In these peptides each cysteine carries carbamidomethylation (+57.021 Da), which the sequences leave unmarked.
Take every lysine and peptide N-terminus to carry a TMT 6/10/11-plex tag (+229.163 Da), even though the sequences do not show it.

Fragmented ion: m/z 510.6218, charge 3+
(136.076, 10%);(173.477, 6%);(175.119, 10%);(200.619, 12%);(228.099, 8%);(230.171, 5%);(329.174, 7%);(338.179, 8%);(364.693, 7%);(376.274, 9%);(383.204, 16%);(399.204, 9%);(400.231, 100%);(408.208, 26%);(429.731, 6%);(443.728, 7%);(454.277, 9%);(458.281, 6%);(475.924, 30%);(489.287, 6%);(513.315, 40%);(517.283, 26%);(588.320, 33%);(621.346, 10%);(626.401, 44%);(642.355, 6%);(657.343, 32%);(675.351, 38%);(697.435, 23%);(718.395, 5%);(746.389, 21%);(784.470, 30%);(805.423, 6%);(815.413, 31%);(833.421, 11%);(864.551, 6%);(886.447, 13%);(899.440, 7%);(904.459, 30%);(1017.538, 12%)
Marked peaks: [(400.231, "y4"), (626.401, "y6"), (513.315, "y5"), (675.351, "b5"), (588.320, "b4"), (657.343, "b5-H2O"), (815.413, "b7-H2O"), (904.459, "b8"), (784.470, "y8"), (517.283, "b3"), (697.435, "y7"), (746.389, "b6"), (383.204, "y4-NH3"), (886.447, "b8-H2O"), (200.619, "y4(2+)"), (1017.538, "b9"), (833.421, "b7"), (175.119, "y1"), (489.287, "a3"), (805.423, "a7"), (230.171, "whole tag"), (718.395, "a6")]
Peptide call: ATDASASALLPGAR - very strong
Formula: C62[13C]4H113N18[15N]O22 | Calculated mass: 1528.8412 Da | Explained intensity: 75% | Bonds covered: 9 of 13 | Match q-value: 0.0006 | Protein's organism: Chlamydomonas reinhardtii

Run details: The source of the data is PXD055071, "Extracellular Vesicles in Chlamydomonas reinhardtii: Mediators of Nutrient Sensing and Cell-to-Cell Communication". Sample species: Chlamydomonas reinhardtii. Experimental condition: material: extracellular vesicles from culture medium. The peptides result from digestion with trypsin. Measured on Orbitrap Fusion (HCD).